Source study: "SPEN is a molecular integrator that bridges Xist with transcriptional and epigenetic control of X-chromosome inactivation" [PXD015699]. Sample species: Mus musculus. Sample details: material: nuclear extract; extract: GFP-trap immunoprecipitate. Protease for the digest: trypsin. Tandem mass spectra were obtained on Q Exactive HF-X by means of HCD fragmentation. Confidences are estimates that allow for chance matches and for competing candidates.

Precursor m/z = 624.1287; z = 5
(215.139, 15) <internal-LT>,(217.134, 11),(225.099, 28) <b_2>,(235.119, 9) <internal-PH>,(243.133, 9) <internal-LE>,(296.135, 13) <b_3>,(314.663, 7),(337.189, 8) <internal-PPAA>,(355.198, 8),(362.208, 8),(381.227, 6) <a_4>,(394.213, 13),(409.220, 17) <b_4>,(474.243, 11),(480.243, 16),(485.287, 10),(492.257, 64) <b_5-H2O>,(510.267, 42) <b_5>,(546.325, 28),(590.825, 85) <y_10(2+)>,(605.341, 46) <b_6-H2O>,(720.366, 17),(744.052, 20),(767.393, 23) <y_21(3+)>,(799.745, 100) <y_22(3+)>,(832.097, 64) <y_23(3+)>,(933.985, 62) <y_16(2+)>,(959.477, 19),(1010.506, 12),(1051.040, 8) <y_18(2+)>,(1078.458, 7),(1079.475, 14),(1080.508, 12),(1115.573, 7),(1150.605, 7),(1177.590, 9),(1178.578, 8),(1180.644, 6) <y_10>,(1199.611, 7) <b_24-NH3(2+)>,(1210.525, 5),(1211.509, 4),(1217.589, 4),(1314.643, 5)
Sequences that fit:
1. HSALTIPPAAGPHPFASFHPGLNPLERER (confidence 90%)
Elemental formula: C142H214N42O38
Monoisotopic mass: 3115.6104 Da
Intensity explained: 70%
Bonds covered: 10 of 28
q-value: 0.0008
Source protein: Arginine-glutamic acid dipeptide repeats protein (Rere, Q80TZ9)
Organism: Mus musculus
Residues the ladder does not order: H1-S2, A9-G11, P12-H13, P14-H19, P20-R29